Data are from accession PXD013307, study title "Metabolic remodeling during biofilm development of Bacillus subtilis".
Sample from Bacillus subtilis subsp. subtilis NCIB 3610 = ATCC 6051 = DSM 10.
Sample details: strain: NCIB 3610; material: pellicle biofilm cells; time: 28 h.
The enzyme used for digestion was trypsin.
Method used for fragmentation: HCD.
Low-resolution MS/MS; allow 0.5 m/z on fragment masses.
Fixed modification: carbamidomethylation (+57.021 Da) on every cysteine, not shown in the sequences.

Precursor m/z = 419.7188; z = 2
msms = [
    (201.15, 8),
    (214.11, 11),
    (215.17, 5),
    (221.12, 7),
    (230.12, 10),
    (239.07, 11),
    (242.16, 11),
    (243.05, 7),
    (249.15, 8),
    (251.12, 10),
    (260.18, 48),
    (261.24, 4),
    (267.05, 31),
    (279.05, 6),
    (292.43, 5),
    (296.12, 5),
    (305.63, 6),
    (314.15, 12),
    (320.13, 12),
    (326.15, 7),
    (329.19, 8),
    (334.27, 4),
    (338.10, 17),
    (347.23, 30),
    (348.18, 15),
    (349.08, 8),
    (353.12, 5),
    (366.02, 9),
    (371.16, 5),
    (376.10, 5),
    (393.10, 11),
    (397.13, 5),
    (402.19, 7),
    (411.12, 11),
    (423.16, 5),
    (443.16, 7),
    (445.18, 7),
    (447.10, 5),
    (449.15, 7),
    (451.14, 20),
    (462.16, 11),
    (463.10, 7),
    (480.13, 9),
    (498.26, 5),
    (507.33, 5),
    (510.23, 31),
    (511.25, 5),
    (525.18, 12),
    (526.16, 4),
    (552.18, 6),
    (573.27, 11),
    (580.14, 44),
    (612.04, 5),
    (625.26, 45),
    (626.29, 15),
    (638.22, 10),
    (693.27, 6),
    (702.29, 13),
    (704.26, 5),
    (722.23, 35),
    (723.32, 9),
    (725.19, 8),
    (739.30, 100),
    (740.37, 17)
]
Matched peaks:
m/z 260.18: y2
m/z 347.23: y3
m/z 510.23: y4
m/z 625.26: y5
m/z 739.30: y6
m/z 214.11: b2
m/z 242.16: y2-H2O
m/z 511.25: y4 13C
m/z 626.29: y5 13C
m/z 740.37: y6 13C
Sequences that fit:
- VNDYSLK - 98%
PTMs: none
Precursor mass error: -0.2 ppm
Matched intensity: 38%
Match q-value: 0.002
Protein match: Teichoic acid poly(glycerol phosphate) polymerase (tagF, P13485)
Taxon: Bacillus subtilis
Precursor neutral mass: 837.423 Da